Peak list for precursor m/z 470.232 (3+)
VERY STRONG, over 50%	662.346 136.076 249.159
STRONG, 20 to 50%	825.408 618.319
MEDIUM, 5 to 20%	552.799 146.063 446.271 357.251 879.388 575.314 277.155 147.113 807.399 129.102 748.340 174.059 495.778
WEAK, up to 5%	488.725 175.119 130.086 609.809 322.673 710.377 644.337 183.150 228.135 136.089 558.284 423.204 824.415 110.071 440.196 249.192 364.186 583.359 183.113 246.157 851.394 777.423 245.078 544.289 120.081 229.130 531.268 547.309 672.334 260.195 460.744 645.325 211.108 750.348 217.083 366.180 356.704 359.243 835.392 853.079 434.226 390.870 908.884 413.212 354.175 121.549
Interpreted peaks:
| m/z | ion |
|---|---|
| 147.11 | y1 |
| 260.20 | y2 |
| 357.25 | y3 |
| 777.42 | y7 |
| 495.78 | y9(2+) |
| 552.80 | y10(2+) |
| 618.32 | y11(2+) |
| 174.06 | b1 |
| 129.10 | y1-H2O |
| 130.09 | y1-NH3 |
| 544.29 | y10-NH3(2+) |
| 609.81 | y11-NH3(2+) |
| 146.06 | a1 |
| 110.07 | imm. H |
Ranking:
1. [Acetyl]-MMNGRPGHEPLK, almost certain
Monoisotopic mass: 1407.6751 Da
Explained intensity: 22%
Bond coverage: 7 of 11
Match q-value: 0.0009
Protein: NADH dehydrogenase [ubiquinone] 1 subunit C2 (Ndufc2, Q9CQ54)
Position in protein: 1-12
Order taken from the database: G4-R5, P6-E9
Probably co-isolated: LYSESLAR/2 at m/z 469.75, with y1 175.12, y2 246.16, b2 277.16, y3 359.24, b3 364.19, y4 446.27, y5 575.31, y6 662.35, y7 825.41

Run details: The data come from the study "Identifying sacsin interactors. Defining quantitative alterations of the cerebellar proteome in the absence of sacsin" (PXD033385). Organisms in this study: Homo sapiens and Mus musculus. Experimental condition: strain: C57BL/6; material: cerebellum; genotype: Sacs knockout; extract: whole tissue lysate (8 M urea); method: Orbitrap Exploris 480. Proteins were proteolysed with trypsin. Fragmentation type: HCD.